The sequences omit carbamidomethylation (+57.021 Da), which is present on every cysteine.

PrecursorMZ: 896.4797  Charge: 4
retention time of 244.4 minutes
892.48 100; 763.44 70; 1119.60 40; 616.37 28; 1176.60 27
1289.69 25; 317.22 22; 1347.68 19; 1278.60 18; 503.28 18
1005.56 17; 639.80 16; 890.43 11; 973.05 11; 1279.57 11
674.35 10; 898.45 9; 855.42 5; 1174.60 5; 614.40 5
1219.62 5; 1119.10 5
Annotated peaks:
y3+: 317.22
y5+: 503.28
y6+: 616.37
y7+: 763.44
y8+: 892.48
y9+: 1005.56
y10+: 1119.60
y12+: 1289.69
y18++: 973.05
b11+: 1219.62
b12+: 1347.68
b12++: 674.35
b15++: 855.42
Putative peptide: ILQEPHASLTEQYQALLKTEGLNIEFLADGIK 0.45; ILQEPHASLTEQYQALLKTEGLNIEFIADGIK 0.45
Leucine and isoleucine cannot be told apart here.
Neutral mass: 3581.890 Da

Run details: The sample was taken from Pseudomonas putida KT2440. Sample details: strain: PaW85 (KT2440 isogenic); material: whole cells; genotype: wild type; medium: M9 glucose + casamino acids; time: mid-log phase. Proteins were digested with trypsin. Run on LTQ Orbitrap XL.